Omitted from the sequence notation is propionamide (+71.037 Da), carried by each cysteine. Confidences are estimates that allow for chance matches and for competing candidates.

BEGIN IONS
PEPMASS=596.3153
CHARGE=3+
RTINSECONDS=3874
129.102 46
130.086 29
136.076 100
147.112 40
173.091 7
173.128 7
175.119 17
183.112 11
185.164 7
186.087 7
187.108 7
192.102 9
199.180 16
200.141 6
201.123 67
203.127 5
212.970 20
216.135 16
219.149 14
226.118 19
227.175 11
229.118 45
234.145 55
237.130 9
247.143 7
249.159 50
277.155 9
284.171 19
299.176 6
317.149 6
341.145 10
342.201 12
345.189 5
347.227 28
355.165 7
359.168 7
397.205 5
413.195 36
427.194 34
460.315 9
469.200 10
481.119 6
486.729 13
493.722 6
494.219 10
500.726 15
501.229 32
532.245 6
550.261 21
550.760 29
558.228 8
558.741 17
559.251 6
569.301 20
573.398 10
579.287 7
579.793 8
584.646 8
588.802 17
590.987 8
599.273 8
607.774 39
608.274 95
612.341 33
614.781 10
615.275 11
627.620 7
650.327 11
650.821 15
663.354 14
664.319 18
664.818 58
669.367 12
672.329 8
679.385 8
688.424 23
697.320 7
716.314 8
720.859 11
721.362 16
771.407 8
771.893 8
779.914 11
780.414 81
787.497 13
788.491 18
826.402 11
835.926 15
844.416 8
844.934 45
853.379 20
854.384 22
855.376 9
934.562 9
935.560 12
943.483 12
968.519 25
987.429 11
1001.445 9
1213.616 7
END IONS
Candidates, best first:
* VESDREHFVDLLLSK - 0.99
Chemical formula: C79H127N21O26
Monoisotopic mass: 1785.9261 Da
Mass error: -1.1 ppm
Share of listed intensity explained: 34%
Bond coverage: 10 of 14
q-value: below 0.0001
Measured neutral mass: 1785.924 Da
Residues the ladder does not order: V1-E2, S3-E6
Peak assignments:
* 201.12 = a2
* 234.15 = y2
* 129.10 = y1-H2O
* 229.12 = b2
* 147.11 = y1
* 607.77 = b10++
* 427.19 = b7++
* 130.09 = y1-NH3
* 347.23 = y3
* 688.42 = y6
* 550.26 = b9++
* 853.38 = b7
* 664.32 = b11++
* 216.14 = y2-H2O
* 721.36 = b12++ 13C
* 835.93 = y14-NH3++
* 500.73 = b8++
* 787.50 = y7
* 342.20 = internal-DLL
* 779.91 = y13++
* 720.86 = b12++
* 573.40 = y5
* 460.32 = y4
* 934.56 = y8
* 771.41 = y13-NH3++
* 716.31 = b6
* 359.17 = internal-SDR

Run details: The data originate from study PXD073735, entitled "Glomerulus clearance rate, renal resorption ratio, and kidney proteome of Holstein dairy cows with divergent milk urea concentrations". The sample was prepared from Bos taurus. The sample was digested using trypsin. Mass spectrometer: Q Exactive HF.